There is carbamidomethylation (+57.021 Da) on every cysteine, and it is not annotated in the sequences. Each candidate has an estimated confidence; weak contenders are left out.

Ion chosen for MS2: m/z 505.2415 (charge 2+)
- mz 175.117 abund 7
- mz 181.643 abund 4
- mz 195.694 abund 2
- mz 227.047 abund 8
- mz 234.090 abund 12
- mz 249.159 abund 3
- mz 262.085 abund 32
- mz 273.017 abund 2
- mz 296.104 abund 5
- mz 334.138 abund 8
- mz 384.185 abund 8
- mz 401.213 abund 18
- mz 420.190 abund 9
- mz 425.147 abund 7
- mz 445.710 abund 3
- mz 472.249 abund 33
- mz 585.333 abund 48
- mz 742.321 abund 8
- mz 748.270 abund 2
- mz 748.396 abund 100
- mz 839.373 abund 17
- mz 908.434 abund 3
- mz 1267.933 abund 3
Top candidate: TCYLAPER
Confidence: confident
Could also be: none close
Mods: only the fixed ones | Matched intensity: 79% | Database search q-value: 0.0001 | Source protein: Serine/threonine-protein kinase VPS15 (VPS15, P22219) | Position in protein: 194-201 | Protein's organism: Saccharomyces cerevisiae
Peak labels: 748.396 -> y6; 585.333 -> y5; 472.249 -> y4; 262.085 -> b2; 401.213 -> y3; 234.090 -> a2; 384.185 -> y3-NH3; 425.147 -> b3; 175.117 -> y1; 908.434 -> y7; 445.710 -> y7-H2O 2+

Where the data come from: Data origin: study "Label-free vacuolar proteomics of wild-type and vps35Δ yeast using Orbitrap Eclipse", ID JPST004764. The sample originates from Saccharomyces cerevisiae. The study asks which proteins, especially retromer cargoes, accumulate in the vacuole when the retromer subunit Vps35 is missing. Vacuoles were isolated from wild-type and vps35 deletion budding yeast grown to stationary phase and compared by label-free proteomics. Recorded for this sample: strain: BY4741; material: isolated vacuoles; genotype: vps35 deletion; time: stationary phase. The digest was prepared with trypsin. Acquired on Orbitrap Eclipse with HCD.